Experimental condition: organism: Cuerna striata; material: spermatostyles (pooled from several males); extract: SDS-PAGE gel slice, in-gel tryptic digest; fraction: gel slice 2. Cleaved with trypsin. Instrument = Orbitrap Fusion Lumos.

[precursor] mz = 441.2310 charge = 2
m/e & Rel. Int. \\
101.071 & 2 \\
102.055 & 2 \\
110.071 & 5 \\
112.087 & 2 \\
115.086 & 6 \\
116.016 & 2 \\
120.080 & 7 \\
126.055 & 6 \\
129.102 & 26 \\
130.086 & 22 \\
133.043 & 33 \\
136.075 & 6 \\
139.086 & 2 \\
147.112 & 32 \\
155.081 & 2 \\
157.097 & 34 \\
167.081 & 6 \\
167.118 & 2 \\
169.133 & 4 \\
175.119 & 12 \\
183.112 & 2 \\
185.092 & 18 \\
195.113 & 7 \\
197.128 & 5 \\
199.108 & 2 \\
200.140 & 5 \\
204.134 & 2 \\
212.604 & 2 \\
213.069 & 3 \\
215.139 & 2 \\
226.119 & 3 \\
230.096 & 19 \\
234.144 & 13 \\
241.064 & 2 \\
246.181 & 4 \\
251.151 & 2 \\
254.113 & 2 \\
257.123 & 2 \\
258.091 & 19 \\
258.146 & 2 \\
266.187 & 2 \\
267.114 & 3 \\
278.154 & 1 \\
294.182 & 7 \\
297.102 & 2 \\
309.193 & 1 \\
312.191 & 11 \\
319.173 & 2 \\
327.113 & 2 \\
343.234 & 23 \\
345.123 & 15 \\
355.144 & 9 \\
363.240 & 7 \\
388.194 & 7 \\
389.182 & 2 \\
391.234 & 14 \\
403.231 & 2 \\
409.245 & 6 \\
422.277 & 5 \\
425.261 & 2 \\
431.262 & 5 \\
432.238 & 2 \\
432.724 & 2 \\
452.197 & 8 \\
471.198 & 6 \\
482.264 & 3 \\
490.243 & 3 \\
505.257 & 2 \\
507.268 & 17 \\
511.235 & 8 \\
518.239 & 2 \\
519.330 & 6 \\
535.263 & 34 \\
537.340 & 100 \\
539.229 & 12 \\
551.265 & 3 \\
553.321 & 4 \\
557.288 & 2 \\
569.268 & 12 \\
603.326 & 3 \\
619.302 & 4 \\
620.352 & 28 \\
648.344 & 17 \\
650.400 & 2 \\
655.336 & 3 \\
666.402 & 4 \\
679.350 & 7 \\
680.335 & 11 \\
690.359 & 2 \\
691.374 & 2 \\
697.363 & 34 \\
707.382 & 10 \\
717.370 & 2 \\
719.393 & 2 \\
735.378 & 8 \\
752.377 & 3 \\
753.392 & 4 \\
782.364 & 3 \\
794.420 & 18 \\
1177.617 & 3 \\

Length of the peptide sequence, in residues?
Residues: 8.

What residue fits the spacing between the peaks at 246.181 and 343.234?
The difference is 97.053, which corresponds to proline (P), residue mass 97.053.

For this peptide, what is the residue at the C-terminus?
Residue: lysine (K).

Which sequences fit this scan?
- SPC[Carbamidomethyl]PPPVK 99%

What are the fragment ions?
537.340 y5, 157.097 a2, 697.363 y6, 133.043 Imm-C(cam), 147.112 y1, 129.102 y1-H2O, 343.234 y3, 130.086 y1-NH3, 794.420 y7, 185.092 b2, 345.123 b3, 391.234 int PPPV, 539.229 b5, 680.335 y6-NH3, 355.144 int PC[Carbamidomethyl]P, 511.235 a5, 452.197 int PC[Carbamidomethyl]PP, 294.182 int PPV, 167.081 b2-H2O, 422.277 y4-H2O, 246.181 y2, 327.113 b3-H2O

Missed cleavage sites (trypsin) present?
No.

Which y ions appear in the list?
y1, y2, y3, y5, y6 and y7.